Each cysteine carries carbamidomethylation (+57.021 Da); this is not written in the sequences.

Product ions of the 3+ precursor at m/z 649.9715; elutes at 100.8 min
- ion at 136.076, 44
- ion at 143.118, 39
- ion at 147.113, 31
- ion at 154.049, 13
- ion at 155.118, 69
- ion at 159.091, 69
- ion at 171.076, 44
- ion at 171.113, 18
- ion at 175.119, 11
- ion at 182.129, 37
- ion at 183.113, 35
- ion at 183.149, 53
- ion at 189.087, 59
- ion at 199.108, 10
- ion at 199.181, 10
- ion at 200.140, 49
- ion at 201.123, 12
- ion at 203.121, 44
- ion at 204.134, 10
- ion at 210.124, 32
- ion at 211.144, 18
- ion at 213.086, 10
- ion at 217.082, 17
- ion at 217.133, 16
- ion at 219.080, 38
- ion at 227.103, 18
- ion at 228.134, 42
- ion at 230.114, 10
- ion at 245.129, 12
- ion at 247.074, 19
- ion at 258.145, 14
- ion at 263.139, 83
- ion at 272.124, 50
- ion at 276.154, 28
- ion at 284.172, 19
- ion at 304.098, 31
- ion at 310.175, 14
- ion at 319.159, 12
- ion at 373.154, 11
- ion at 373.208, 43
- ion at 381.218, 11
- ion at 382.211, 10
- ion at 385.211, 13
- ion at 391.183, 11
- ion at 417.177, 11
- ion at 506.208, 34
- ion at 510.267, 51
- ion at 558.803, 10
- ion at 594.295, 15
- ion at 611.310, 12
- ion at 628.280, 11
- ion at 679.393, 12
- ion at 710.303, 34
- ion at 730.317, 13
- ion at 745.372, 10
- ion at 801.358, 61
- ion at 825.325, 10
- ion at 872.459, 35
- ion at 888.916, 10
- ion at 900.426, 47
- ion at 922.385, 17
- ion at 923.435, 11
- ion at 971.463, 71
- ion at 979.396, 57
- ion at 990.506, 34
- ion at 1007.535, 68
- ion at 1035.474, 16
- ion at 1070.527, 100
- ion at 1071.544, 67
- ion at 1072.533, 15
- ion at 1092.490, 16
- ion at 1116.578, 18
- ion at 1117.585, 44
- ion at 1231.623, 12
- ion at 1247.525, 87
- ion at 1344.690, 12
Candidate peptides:
1) DMGLTQPILGPDGFN(+0.98)DEK: confident
PTMs: deamidation on N15
Calculated monoisotopic mass: 1946.8932 Da
Intensity explained: 16%
Cleavages seen: 12 of 17
Source protein: ABC transporter substrate-binding protein (IGS65_000420, A0AAX1K2I9)
Position in protein: 254-271
Order taken from the database: D1-M2, T5-I8, G13-F14
Annotated peaks:
979.396 y9
219.080 a2
506.208 y4
710.303 y6
304.098 b3
147.113 y1
276.154 y2
247.074 b2
922.385 y8
1092.490 y10
258.145 y2-H2O
417.177 b4
628.280 b6-H2O
391.183 y3
825.325 y7

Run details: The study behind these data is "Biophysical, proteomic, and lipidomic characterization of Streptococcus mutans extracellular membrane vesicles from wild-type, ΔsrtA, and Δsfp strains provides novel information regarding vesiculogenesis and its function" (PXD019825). Origin (species): Streptococcus mutans serotype C. The digesting enzyme was trypsin. Acquisition was done on Q Exactive HF.